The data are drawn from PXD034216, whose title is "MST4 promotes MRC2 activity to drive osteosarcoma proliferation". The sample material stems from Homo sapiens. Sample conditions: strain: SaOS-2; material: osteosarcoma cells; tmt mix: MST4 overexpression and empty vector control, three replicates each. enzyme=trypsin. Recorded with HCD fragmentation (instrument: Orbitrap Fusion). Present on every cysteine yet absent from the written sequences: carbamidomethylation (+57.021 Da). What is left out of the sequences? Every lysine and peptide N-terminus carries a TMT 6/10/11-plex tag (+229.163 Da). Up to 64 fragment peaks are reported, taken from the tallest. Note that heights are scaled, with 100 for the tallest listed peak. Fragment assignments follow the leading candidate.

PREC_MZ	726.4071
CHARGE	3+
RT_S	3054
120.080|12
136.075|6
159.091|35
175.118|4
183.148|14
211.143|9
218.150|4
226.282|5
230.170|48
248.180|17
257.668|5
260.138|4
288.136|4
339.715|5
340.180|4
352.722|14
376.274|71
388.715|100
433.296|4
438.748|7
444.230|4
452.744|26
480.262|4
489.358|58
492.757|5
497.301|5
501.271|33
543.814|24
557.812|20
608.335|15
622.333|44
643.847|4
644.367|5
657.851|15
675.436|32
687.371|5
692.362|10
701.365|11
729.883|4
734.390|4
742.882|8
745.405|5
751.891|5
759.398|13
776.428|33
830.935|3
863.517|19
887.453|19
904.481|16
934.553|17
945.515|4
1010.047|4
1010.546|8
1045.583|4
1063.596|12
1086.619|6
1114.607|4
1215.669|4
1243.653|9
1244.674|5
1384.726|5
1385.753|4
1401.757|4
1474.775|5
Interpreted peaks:
- immonium F, 120.080
- immonium W, 159.091
- internal PL-CO, 183.148
- internal PL, 211.143
- cleaved tag, 230.170
- b2++, 257.668
- y1, 376.274
- b4++, 388.715
- b5-NH3++, 444.230
- b5++, 452.744
- y2, 489.358
- b6-NH3++, 492.757
- b2-NH3, 497.301
- b6++, 501.271
- b7++, 557.812
- b8++, 622.333
- b3-NH3, 644.367
- b9++, 657.851
- y3, 675.436
- b10-H2O++, 692.362
- b10++, 701.365
- b11-H2O++, 742.882
- b11++, 751.891
- b4-NH3, 759.398
- b4, 776.428
- y5, 863.517
- b5-NH3, 887.453
- b5, 904.481
- y6, 934.553
- y7-H2O, 1045.583
- y7, 1063.596
- a7, 1086.619
- b7, 1114.607
- a8, 1215.669
- b8, 1243.653
Candidate: QRFDQPLEASTWLK (0.99)
PTMs: only the fixed ones; Elemental formula: C94[13C]8H159N23[15N]2O27; Precursor error: -2.4 ppm; Explained intensity: 80%; Bond coverage: 11 of 13; Organism: Homo sapiens